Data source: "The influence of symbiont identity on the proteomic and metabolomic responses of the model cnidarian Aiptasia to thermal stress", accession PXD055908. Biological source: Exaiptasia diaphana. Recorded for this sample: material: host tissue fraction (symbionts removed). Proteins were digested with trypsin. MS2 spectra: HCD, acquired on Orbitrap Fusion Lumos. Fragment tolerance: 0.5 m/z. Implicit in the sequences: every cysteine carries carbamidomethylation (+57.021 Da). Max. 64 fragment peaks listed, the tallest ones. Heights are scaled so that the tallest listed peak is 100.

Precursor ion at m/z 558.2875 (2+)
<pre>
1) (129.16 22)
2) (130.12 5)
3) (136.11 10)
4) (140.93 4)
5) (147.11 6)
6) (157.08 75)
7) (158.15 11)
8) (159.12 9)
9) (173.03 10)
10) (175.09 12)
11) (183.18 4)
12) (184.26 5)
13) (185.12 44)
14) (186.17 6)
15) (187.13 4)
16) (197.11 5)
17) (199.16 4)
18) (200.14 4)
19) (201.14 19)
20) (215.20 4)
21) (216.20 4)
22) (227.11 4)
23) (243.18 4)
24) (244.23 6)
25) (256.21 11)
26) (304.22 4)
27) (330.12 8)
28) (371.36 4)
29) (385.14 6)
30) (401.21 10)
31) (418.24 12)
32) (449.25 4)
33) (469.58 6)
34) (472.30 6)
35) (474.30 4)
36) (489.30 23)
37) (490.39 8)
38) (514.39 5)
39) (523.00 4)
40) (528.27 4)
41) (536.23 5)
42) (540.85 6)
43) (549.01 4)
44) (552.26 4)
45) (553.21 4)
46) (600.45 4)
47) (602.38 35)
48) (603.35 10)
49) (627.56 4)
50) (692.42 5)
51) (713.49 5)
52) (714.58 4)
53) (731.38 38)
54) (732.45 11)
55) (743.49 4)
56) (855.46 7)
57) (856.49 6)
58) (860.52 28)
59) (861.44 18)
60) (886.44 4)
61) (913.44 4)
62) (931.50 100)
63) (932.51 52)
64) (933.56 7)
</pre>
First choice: AIAEELANER - 95%
Modifications: none
Chemical formula: C46H78N14O18
Precursor mass error: -1.3 ppm
Bonds covered: 8 of 9
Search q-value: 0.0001
Annotated peaks: a(2) at 157.08, y(1) at 175.09, b(2) at 185.12, b(3) at 256.21, y(2) at 304.22, y(3)-NH3 at 401.21, y(3) at 418.24, y(4)-NH3 at 472.30, y(4) at 489.30, y(4) isotope at 490.39, y(5) at 602.38, y(5) isotope at 603.35, y(6)-H2O at 713.49, y(6) at 731.38, y(6) isotope at 732.45, y(7) at 860.52, y(7) isotope at 861.44, y(8) at 931.50, y(8) isotope at 932.51